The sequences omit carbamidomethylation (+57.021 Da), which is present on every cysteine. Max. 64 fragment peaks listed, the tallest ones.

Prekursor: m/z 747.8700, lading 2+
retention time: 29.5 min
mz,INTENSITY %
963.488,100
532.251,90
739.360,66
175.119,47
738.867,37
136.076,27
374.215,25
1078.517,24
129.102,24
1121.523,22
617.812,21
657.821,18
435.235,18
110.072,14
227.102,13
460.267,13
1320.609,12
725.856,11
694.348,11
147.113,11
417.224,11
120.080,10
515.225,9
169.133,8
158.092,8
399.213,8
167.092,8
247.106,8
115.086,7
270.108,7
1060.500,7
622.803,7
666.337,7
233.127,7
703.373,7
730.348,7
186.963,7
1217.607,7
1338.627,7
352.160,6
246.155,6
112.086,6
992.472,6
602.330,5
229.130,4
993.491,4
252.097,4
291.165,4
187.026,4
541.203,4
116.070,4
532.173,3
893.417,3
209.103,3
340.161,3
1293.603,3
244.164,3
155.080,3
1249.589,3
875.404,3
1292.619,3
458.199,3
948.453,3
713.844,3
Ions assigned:
m/z 175.119: y1 +R
m/z 246.155: y2 +A
m/z 374.215: y3 +Q
m/z 602.330: y5 +VE
m/z 703.373: y6 +T
m/z 963.488: y8 +PY
m/z 1078.517: y9 +D
m/z 617.812: y10++ +R
m/z 666.337: y11++ +P
m/z 417.224: b3 +YPR
m/z 532.251: b4 +D
m/z 893.417: b7 +PYT
m/z 1121.523: b9 +VE
m/z 1249.589: b10 +Q
m/z 1320.609: b11 +A
m/z 158.092: y1-NH3
m/z 229.130: y2-NH3
m/z 1060.500: y9-H2O
m/z 657.821: y11-NH3++
m/z 399.213: b3-H2O
m/z 515.225: b4-NH3
m/z 875.404: b7-H2O
m/z 233.127: a2
m/z 1292.619: a11
m/z 738.867: precursor-H2O++
m/z 739.360: precursor-NH3++
m/z 730.348: internal-PRDPYT
m/z 112.086: imm(R-NH3)
m/z 136.076: imm(Y)
Possible sequences:
  YPRDPYTVEQAR 0.99
Modifications: none
Precursor mass error: -0.6 ppm
Bonds covered: 9 of 11
Species: Homo sapiens
Measured neutral mass: 1493.725 Da
Residues whose order the peaks leave open: P5-Y6, V8-E9

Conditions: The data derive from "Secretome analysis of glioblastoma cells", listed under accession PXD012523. Organism(s): Homo sapiens. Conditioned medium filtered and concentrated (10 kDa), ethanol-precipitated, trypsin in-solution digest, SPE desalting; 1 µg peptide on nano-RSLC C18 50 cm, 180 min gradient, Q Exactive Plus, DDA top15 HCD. Conditions of this sample: strain: LN308 glioblastoma cell line; material: conditioned medium (secretome); medium: serum-free DMEM; extract: ethanol-precipitated proteins, tryptic digest. enzyme=trypsin. How were the ions fragmented? By HCD.